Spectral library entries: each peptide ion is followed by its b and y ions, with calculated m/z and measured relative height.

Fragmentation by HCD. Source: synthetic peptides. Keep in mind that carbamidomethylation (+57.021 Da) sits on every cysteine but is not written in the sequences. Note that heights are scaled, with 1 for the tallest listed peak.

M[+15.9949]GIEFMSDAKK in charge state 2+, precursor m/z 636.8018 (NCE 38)
147.113:0.710 (y_1+), 205.064:0.990 (b_2+)
275.208:0.380 (y_2+), 318.148:1.000 (b_3+)
346.245:0.540 (y_3+), 447.191:0.060 (b_4+)
461.272:0.160 (y_4+), 548.304:0.370 (y_5+)
679.344:0.350 (y_6+), 826.413:0.550 (y_7+)
955.455:0.650 (y_8+), 1068.539:0.080 (y_9+)
1125.561:0.060 (y_10+)

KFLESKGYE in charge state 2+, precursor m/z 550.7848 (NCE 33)
148.060:0.256 (y_1+), 276.171:0.209 (b_2+)
311.124:0.163 (y_2+), 368.145:0.023 (y_3+)
389.255:0.093 (b_3+), 395.727:0.023 (b_7++)
477.258:0.116 (b_8++), 496.240:0.256 (y_4+)
518.297:0.047 (b_4+), 583.272:0.605 (y_5+)
605.329:0.140 (b_5+), 712.315:0.326 (y_6+)
733.424:0.116 (b_6+), 790.446:0.116 (b_7+)
825.399:1.000 (y_7+), 953.509:0.047 (b_8+)
972.467:0.628 (y_8+)

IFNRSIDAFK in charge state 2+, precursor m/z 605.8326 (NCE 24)
147.113:0.470 (y_1+), 261.160:0.050 (b_2+)
294.181:0.280 (y_2+), 365.218:0.790 (y_3+)
375.203:0.010 (b_3+), 423.727:0.040 (b_7++)
459.246:0.070 (b_8++), 475.756:0.030 (y_8++)
480.245:0.050 (y_4+), 531.304:0.030 (b_4+)
532.780:0.020 (b_9++), 549.291:0.090 (y_9++)
593.329:0.020 (y_5+), 618.336:0.020 (b_5+)
680.361:0.020 (y_6+), 731.420:0.080 (b_6+)
846.447:1.000 (b_7+), 917.484:0.530 (b_8+)
950.505:0.070 (y_8+), 1064.552:0.690 (b_9+)
1097.574:0.040 (y_9+)

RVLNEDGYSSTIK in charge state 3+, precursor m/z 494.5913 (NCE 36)
147.113:0.320 (y_1+), 256.177:0.500 (b_2+)
260.197:0.240 (y_2+), 361.245:0.140 (y_3+)
369.261:0.660 (b_3+), 448.277:0.260 (y_4+)
483.304:1.000 (b_4+), 535.309:0.940 (y_5+)
612.346:0.410 (b_5+), 698.372:0.140 (y_6+)
727.373:0.240 (b_6+), 755.393:0.340 (y_7+)
784.395:0.330 (b_7+), 870.420:0.100 (y_8+)

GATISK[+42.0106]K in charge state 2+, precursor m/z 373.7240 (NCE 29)
129.066:0.130 (b_2+), 147.113:0.130 (y_1+)
230.114:0.090 (b_3+), 259.171:0.020 (y_4++)
309.695:0.020 (y_5++), 317.218:0.170 (y_2+)
343.198:0.040 (b_4+), 404.250:1.000 (y_3+)
517.334:0.320 (y_4+), 618.382:0.270 (y_5+)

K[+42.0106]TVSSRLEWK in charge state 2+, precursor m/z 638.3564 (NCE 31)
147.113:0.270 (y_1+), 272.160:0.310 (b_2+)
333.192:0.620 (y_2+), 351.201:0.010 (b_6++)
371.229:0.090 (b_3+), 458.261:0.040 (b_4+)
462.235:0.040 (y_3+), 472.264:0.100 (b_8++)
502.780:0.080 (y_8++), 553.304:0.080 (y_9++)
565.304:0.040 (b_9++), 575.319:0.030 (y_4+)
701.394:0.070 (b_6+), 731.420:0.040 (y_5+)
814.478:0.060 (b_7+), 818.452:0.140 (y_6+)
905.484:0.550 (y_7+), 943.521:1.000 (b_8+)
1004.552:0.730 (y_8+), 1105.600:0.400 (y_9+)
1129.600:0.260 (b_9+)

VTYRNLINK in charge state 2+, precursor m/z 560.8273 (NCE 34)
147.113:0.420 (y_1+), 201.123:0.130 (b_2+)
261.156:0.810 (y_2+), 317.669:0.040 (b_5++)
374.211:0.030 (b_6++), 374.240:0.050 (y_3+)
460.769:0.050 (y_7++), 487.324:0.020 (y_4+)
511.293:0.140 (y_8++), 520.288:0.150 (b_4+)
601.367:0.030 (y_5+), 634.331:0.460 (b_5+)
747.415:1.000 (b_6+), 757.468:0.040 (y_6+)
860.499:0.900 (b_7+), 920.531:0.220 (y_7+)
974.542:0.420 (b_8+), 1021.579:0.180 (y_8+)

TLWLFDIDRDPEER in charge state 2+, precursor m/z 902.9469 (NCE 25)
175.119:0.070 (y_1+), 304.162:0.220 (y_2+)
514.302:0.030 (b_4+), 515.252:0.100 (y_8++)
530.257:1.000 (y_4+), 661.371:0.020 (b_5+)
776.398:0.030 (b_6+), 795.881:0.020 (y_12++)
801.385:0.110 (y_6+), 889.482:0.020 (b_7+)
1004.509:0.030 (b_8+), 1029.496:0.030 (y_8+)
1275.637:0.550 (b_10+), 1501.732:0.050 (b_12+)

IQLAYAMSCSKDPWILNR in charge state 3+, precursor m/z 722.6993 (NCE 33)
175.119:0.100 (y_1+), 242.150:0.630 (b_2+)
289.162:0.070 (y_2+), 355.234:0.120 (b_3+)
399.735:0.030 (y_6++), 402.246:0.200 (y_3+)
426.271:0.010 (b_4+), 515.330:0.070 (y_4+)
644.827:0.030 (y_10++), 688.343:0.110 (y_11++)
701.409:0.040 (y_5+), 753.863:0.100 (y_12++)
789.382:0.160 (y_13++), 798.462:1.000 (y_6+)
870.913:0.180 (y_14++), 906.432:0.200 (y_15++)
913.489:0.180 (y_7+), 962.974:0.210 (y_16++)
1027.003:0.010 (y_17++), 1041.584:0.060 (y_8+)
1128.616:0.080 (y_9+), 1288.647:0.080 (y_10+)
1375.679:0.140 (y_11+), 1506.719:0.040 (y_12+)
1577.756:0.010 (y_13+)

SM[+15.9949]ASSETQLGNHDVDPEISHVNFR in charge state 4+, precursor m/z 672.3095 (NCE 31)
175.119:0.060 (y_1+), 235.075:0.770 (b_2+)
306.112:0.250 (b_3+), 322.187:0.030 (y_2+)
336.682:0.180 (y_5++), 380.198:0.170 (y_6++)
393.144:0.050 (b_4+), 436.230:0.200 (y_3+)
436.741:0.150 (y_7++), 501.262:0.030 (y_8++)
522.255:0.050 (y_13+++), 535.299:0.280 (y_4+)
549.788:1.000 (y_9++), 560.269:0.020 (y_14+++)
579.276:0.040 (y_15+++), 607.302:0.070 (y_10++)
616.971:0.060 (y_16+++), 659.657:0.010 (y_17+++)
672.358:0.660 (y_5+), 693.340:0.100 (y_18+++)
714.349:0.050 (y_12++), 736.354:0.060 (y_19+++)
759.390:0.560 (y_6+), 765.365:0.140 (y_20+++)
782.879:0.110 (y_13++), 794.375:0.170 (y_21+++)
818.054:0.180 (y_22+++), 839.900:0.040 (y_14++)
868.411:0.210 (y_15++), 872.474:0.210 (y_7+)
924.953:0.140 (y_16++), 951.409:0.010 (b_9+)
964.421:0.010 (b_18++), 988.982:0.030 (y_17++)
1001.516:0.060 (y_8+), 1039.506:0.100 (y_18++)
1098.569:0.320 (y_9+), 1104.027:0.030 (y_19++)
1147.543:0.020 (y_20++), 1213.596:0.080 (y_10+)
1312.664:0.040 (y_11+), 1427.691:0.020 (y_12+)

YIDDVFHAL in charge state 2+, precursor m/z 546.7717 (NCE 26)
203.139:0.020 (y_2+), 277.155:0.240 (b_2+)
340.198:0.130 (y_3+), 392.182:0.050 (b_3+)
445.706:0.020 (b_7++), 465.240:0.020 (y_8++)
481.224:0.020 (b_8++), 487.266:0.100 (y_4+)
507.209:0.030 (b_4+), 586.335:0.050 (y_5+)
701.362:0.100 (y_6+), 816.389:1.000 (y_7+)
929.473:0.120 (y_8+)